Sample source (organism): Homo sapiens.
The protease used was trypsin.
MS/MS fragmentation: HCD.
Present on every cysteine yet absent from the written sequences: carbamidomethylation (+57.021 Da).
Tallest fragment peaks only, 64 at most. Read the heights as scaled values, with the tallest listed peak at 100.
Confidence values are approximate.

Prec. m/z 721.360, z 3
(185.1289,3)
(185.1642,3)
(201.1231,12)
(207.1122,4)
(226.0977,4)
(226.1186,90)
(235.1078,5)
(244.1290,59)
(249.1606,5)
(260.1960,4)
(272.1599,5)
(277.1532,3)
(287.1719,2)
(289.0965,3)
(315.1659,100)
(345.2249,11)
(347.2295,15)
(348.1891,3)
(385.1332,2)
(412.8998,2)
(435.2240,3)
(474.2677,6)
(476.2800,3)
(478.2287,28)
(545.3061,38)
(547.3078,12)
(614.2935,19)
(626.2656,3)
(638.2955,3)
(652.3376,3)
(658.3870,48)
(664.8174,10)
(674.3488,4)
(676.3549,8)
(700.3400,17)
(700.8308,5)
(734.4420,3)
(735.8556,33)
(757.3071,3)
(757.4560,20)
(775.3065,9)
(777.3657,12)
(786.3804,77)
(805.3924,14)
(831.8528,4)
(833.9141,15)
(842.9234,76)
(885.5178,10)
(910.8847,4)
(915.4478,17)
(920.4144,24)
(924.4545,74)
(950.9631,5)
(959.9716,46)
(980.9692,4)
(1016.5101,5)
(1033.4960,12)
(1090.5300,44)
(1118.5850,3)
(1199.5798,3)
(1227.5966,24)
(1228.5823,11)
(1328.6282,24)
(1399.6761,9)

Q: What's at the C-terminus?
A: That is lysine (K).

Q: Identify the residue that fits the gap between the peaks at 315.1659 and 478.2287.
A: A gap of 163.0628 fits tyrosine (Y), residue mass 163.0633.

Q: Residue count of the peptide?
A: 20 amino acid residues.

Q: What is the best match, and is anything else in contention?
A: (+43.01)-SLAYLTAATHGLDEEAESLK (99%)

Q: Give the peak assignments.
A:
mz,ion
315.1659,b3+
226.1186,b2-H2O+
786.3804,y15++
842.9234,y16++
924.4545,y17++
244.1290,b2+
959.9716,y18++
1090.5300,y10+
735.8556,y14++
478.2287,b4+
920.4144,y8+
1227.5966,y11+
1328.6282,y12+
614.2935,y11++
915.4478,y17-H2O++
700.3400,y13++
833.9141,y16-H2O++
347.2295,y3+
805.3924,y7+
1033.4960,y9+
777.3657,y15-H2O++
201.1231,internal-SL
547.3078,y5+
664.8174,y12++
1399.6761,y13+
676.3549,y6+
1016.5101,y19++
950.9631,y18-H2O++
249.1606,internal-YL-CO
235.1078,internal-AY
260.1960,y2+
674.3488,b6-H2O+
207.1122,internal-AY-CO
185.1289,internal-LA
348.1891,internal-LAY
277.1532,internal-YL
287.1719,a3+